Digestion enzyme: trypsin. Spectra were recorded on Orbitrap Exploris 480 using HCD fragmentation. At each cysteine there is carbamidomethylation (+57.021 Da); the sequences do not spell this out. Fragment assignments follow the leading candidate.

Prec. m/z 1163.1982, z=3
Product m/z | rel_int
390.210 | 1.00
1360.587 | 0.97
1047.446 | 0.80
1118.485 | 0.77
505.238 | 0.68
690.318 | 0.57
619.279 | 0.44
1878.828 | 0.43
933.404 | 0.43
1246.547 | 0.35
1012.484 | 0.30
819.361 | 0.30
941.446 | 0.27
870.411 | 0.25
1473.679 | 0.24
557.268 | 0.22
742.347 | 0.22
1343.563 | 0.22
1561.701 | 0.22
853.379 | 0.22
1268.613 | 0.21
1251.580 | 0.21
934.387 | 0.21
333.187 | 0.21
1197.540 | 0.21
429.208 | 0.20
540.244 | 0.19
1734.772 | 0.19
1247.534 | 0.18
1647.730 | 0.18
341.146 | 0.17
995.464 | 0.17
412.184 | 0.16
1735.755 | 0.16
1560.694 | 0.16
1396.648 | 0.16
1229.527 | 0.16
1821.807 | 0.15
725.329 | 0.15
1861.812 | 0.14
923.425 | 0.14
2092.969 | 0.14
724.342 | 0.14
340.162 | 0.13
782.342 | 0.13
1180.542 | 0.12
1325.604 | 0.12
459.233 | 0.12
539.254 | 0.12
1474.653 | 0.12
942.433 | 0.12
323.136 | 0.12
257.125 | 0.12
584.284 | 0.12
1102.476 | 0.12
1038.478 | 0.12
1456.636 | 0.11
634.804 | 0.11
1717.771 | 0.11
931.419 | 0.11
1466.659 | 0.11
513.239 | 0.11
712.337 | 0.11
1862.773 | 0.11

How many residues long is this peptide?
The peptide is 38 residues long.

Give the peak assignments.
390.210: y4 | 1360.587: y13 | 1047.446: y10 | 1118.485: y11 | 505.238: y5 | 690.318: y7 | 619.279: y6 | 1878.828: y19 | 933.404: y9 | 1246.547: y12 | 1012.484: b11 | 819.361: y8 | 941.446: b10 | 870.411: b9 | 1473.679: y14 | 557.268: b5 | 742.347: b7 | 1343.563: y13-17 | 1561.701: y15 isotope | 853.379: b9-17 | 1268.613: b14 | 1251.580: b14-17 | 333.187: y3 | 429.208: b4 | 540.244: b5-17 | 1734.772: y17 | 1647.730: y16 | 341.146: b3-17 | 995.464: b11-17 | 412.184: b4-17 | 1560.694: y15 | 1396.648: b16 | 1229.527: y12-17 | 1821.807: y18 | 725.329: b7-17 | 1861.812: y19-17 | 923.425: b10-18 | 724.342: b7-18 | 340.162: b3-18 | 782.342: b8-17 | 1180.542: b13-17 | 1325.604: b15 | 539.254: b5-18 | 257.125: internal AQG | 1456.636: y14-17 | 1717.771: y17-17

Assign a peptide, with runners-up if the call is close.
1. QTQAQGQGAAAGQAGAGGVGSSSSINQANNEANN(+0.98)GGTR | 99%